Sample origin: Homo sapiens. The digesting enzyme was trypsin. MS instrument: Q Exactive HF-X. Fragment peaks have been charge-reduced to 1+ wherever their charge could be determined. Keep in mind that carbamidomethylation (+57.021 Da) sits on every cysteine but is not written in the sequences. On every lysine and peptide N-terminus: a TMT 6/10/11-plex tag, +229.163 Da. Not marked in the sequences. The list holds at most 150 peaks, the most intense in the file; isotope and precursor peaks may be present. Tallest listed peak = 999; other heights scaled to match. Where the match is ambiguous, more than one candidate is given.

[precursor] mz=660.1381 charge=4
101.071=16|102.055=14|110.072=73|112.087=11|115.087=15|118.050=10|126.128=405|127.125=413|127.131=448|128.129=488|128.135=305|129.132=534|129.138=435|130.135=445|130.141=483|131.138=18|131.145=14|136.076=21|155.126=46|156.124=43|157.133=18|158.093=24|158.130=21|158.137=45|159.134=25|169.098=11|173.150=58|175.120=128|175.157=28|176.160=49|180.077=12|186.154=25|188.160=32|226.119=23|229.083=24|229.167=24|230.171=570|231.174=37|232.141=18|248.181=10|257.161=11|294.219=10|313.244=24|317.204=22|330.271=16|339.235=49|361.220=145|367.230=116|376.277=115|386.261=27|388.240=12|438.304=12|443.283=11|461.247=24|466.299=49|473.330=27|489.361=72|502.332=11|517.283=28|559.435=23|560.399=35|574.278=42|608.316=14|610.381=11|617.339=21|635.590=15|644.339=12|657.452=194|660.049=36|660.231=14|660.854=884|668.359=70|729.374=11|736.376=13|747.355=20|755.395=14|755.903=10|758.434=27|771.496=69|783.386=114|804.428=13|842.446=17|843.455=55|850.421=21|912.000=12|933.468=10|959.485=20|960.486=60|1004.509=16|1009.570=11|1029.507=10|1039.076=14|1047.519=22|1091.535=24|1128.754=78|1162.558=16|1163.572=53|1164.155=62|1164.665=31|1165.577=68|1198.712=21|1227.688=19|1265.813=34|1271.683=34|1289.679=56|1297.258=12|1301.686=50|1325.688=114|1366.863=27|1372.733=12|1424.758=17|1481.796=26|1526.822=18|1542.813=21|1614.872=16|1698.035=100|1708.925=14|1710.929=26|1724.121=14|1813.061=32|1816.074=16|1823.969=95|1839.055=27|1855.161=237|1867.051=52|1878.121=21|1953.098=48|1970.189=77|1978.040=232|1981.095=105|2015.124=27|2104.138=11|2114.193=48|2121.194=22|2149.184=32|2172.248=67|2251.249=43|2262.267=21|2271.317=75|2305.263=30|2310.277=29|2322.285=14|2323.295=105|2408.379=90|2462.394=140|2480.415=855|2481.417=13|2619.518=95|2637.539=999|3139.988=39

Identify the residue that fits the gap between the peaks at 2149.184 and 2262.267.
A difference of 113.083 is observed; it matches leucine or isoleucine (L/I), residue mass 113.084.

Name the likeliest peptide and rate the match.
HVSDDMKTHKNPALK (0.99)

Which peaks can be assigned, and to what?
ion	m/z
y1 +K	376.28
y2 +L	489.36
y3 +A	560.40
y4 +P	657.45
y5 +N	771.50
y6 +K	1128.75
y7 +H	1265.81
y8 +T	1366.86
y9 +K	1724.12
y10 +M	1855.16
y11 +D	1970.19
y13 +SD	2172.25
y14 +V	2271.32
b1 +H	367.23
b2 +V	466.30
b4 +SD	668.36
b5 +D	783.39
b7 +MK	1271.68
b8 +T	1372.73
b9++ +H	755.40
b10 +K	1867.05
b11 +N	1981.10
b13 +PA	2149.18
b14 +L	2262.27
a1	339.24
a2	438.30
a10	1839.06
a11	1953.10
a13	2121.19
precursor	2637.54
imm. H	110.07
intact tag	230.17
reporter	126.13
reporter	127.13
reporter	127.13
reporter	128.13
reporter	128.14
reporter	129.13
reporter	129.14
reporter	130.14
reporter	130.14
reporter	131.14
reporter	131.15
intact tag iso1	231.17
b9++ iso1	755.90

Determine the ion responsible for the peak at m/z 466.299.
The ion b2 gives the peak at m/z 466.299; it corresponds to the first 2 residues (HV), charge 1+.

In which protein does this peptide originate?
Adenylyl cyclase-associated protein 1 (CAP1, Q01518), residues 273 to 287.

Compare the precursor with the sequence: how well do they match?
m/z (calc) = 660.1384; error = -0.4 ppm.